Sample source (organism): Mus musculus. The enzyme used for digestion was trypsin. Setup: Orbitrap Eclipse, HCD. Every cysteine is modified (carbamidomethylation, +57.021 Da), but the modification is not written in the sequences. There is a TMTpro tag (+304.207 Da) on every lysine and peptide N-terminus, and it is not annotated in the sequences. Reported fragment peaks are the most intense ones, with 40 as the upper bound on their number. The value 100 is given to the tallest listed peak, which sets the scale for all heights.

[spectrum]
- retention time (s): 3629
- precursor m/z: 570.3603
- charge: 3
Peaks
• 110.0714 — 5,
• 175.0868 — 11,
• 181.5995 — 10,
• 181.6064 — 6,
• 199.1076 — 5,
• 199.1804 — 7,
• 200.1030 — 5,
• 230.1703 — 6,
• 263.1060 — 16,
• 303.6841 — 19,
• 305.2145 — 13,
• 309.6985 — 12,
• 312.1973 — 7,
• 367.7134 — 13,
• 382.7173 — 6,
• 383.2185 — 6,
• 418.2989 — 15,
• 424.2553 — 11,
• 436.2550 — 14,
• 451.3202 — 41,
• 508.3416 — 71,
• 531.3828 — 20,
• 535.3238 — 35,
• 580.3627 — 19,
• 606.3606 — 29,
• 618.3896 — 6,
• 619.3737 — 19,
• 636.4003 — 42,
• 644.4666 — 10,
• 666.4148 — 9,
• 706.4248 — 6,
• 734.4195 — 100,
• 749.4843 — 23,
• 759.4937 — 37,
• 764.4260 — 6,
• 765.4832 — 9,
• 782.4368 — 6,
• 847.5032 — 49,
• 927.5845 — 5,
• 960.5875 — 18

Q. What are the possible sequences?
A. MVAQLLIQGK (prob. 0.99)

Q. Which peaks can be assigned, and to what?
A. 200.1030 int(AQ); 305.2145 tag ion; 436.2550 b1; 451.3202 y1; 508.3416 y2; 535.3238 b2; 606.3606 b3; 618.3896 y3-H2O; 619.3737 y3-NH3; 636.4003 y3; 706.4248 a4; 734.4195 b4; 749.4843 y4; 847.5032 b5; 960.5875 b6

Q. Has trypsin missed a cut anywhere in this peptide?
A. Missed cleavages: none.

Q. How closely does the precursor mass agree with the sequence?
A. Theory gives m/z 570.3595; the error is then +1.4 ppm.

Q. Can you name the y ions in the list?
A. y1, y2, y3 and y4.